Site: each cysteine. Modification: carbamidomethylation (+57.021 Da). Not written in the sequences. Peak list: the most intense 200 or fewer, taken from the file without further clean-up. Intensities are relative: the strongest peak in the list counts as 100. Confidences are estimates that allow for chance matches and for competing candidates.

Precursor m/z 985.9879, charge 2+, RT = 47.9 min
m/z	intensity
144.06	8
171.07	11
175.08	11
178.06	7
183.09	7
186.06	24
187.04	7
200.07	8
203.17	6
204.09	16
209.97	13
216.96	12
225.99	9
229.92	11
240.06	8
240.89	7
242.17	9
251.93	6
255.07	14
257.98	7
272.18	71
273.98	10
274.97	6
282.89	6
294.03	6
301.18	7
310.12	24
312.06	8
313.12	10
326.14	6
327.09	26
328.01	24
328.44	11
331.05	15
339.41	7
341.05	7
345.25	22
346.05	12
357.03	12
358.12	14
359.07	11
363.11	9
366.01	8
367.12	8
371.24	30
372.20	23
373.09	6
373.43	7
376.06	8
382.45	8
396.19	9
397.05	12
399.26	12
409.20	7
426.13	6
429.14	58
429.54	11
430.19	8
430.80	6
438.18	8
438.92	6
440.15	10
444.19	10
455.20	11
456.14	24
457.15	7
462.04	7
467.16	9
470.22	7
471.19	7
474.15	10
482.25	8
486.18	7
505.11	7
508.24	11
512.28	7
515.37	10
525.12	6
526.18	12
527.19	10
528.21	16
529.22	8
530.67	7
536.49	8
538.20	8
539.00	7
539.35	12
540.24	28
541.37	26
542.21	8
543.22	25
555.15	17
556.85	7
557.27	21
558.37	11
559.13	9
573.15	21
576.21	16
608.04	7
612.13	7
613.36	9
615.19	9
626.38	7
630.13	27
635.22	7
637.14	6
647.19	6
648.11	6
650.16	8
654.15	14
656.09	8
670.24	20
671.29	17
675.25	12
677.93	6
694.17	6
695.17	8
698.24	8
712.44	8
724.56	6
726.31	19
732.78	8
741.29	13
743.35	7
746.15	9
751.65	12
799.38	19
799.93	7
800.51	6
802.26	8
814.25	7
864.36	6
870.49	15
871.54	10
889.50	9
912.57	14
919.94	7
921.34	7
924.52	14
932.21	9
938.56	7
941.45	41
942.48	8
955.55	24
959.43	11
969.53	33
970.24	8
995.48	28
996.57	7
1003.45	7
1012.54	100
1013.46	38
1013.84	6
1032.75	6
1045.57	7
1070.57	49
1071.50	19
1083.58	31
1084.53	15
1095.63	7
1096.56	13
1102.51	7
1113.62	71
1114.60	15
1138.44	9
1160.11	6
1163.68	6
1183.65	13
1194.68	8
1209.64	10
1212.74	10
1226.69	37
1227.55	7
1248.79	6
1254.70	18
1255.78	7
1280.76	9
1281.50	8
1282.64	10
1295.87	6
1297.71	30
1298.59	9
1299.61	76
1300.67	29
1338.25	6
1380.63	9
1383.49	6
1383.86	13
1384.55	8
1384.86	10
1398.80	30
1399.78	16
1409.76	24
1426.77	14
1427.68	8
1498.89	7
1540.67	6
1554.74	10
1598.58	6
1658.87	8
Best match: ESEQVVSEAAAAEIQGPGAK [98%]
Modifications: none
Molecular formula: C82H135N23O33
Calculated mass: 1969.9593 Da
Order not shown by the fragments: E1-S2, E3-Q4, P17-K20
Interpreted peaks:
ion	m/z
b2	216.96
y4	372.20
y4 M+1	373.09
y5	429.14
b4-H2O	456.14
b4	474.15
y6-NH3	540.24
b5-H2O	555.15
y6	557.27
b5	573.15
y7	670.24
b7-H2O	741.29
y8	799.38
y9	870.49
y9 M+1	871.54
y10	941.45
b9	959.43
y11-NH3	995.48
y11-NH3 M+1	996.57
y11	1012.54
y11 M+1	1013.46
y12	1083.58
y12 M+1	1084.53
y13	1212.74
y14-NH3	1282.64
y14	1299.61
y14 M+1	1300.67
y15	1398.80
y15 M+1	1399.78

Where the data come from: The proteins had been digested by trypsin. Which fragmentation method? HCD. Fragment masses are of low resolution, good to about 0.5 m/z.